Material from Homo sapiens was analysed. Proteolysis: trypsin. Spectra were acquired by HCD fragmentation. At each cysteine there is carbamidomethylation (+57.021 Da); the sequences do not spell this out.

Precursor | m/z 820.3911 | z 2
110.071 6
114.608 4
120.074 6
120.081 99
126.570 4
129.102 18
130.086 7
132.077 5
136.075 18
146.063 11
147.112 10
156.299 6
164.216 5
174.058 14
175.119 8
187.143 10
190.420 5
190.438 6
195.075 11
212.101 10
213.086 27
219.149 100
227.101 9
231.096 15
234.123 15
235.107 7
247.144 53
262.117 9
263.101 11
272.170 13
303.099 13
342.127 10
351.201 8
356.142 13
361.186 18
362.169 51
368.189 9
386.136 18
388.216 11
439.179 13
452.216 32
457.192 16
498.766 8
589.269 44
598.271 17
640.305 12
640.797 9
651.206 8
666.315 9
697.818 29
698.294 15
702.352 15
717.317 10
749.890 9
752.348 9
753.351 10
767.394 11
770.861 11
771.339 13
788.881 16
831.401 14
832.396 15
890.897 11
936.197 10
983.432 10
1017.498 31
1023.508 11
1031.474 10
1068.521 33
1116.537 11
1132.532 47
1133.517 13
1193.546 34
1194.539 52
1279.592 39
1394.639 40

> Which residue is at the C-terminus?
K = lysine.

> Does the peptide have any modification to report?
Yes, it bears oxidation on M13.

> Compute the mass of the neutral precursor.
1638.768 Da = 2 × (m/z − 1.00728).

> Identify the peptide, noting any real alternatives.
VFNFDSVELHGTM(+15.99)K - almost certain

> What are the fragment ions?
| m/z | ion |
|---|---|
| 110.071 | imm. H |
| 120.081 | imm. F |
| 129.102 | y1-18 |
| 130.086 | y1-17 |
| 147.112 | y1 |
| 219.149 | a2 |
| 247.144 | b2 |
| 361.186 | b3 |
| 388.216 | y4-64 |
| 452.216 | y4 |
| 589.269 | y5 |
| 640.305 | y11^2 |
| 702.352 | y6 |
| 770.861 | y13^2 |
| 831.401 | y7 |
| 1017.498 | y9 |
| 1132.532 | y10 |
| 1279.592 | y11 |

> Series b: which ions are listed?
b2 and b3.

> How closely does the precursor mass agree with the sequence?
m/z calculated: 820.3929. Resulting error: -2.2 ppm.

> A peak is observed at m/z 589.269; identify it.
m/z 589.269, ion y5, the last 5 residues (HGTMK), charge 1+.

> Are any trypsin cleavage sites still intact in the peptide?
It has none.